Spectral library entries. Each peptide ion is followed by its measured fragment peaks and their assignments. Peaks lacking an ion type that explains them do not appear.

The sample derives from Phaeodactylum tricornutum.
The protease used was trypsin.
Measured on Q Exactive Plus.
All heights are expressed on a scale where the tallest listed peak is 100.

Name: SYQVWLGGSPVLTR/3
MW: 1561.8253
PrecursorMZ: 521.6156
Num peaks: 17
136.075 71 imm(Y)
158.091 15 y1-17
159.091 64 imm(W)
175.119 81 y1
223.107 100 a2
228.133 25 int(LGG)
293.189 44 y5^2+
379.159 40 b3
389.251 52 y3
478.230 10 b4
488.318 45 y4
585.371 97 y5
672.400 9 y6
729.430 11 y7
768.436 14 y8-18
786.445 81 y8
899.533 13 y9
Posterior probability: 0.99

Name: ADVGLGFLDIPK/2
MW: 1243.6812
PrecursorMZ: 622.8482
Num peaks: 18
86.097 100 imm(L/I)
120.080 52 imm(F)
129.102 21 y1-18
130.086 6 y1-17
147.112 15 y1
159.076 9 a2
187.071 17 b2
226.154 10 y2-18
244.164 63 y2
272.122 8 int(DVG)
286.138 8 b3
318.179 7 int(LGF)
343.160 14 b4
357.248 22 y3
433.206 23 int(GFLD)
472.276 7 y4
789.444 31 y7
959.553 19 y9
Posterior probability: 0.99